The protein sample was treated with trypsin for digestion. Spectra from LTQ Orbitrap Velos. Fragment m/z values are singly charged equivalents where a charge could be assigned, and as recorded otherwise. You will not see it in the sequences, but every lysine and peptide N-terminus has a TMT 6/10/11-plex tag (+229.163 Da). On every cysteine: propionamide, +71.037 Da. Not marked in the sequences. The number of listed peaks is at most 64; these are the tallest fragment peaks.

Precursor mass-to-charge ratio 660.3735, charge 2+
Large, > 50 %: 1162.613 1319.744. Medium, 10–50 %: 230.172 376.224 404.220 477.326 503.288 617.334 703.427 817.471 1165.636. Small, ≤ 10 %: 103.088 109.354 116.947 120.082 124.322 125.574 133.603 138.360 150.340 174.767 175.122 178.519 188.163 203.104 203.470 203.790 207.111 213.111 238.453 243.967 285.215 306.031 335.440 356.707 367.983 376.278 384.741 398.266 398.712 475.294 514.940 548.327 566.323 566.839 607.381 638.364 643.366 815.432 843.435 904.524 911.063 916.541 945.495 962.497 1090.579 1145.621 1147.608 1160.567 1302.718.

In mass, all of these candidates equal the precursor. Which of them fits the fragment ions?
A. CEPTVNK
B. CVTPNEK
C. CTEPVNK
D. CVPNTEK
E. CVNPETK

Answer: E
Counting the matched b and y ions gives 3 for A, 6 for B, 3 for C, 6 for D and 9 for E.

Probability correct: 0.90
Fragment assignments: 230.172 [tag ion], 703.427 [y4], 404.220 [b1], 617.334 [b3], 503.288 [b2], 817.471 [y5], 477.326 [y2], 376.224 [a1], 376.278 [y1], 916.541 [y6], 475.294 [a2], 843.435 [b5], 815.432 [a5]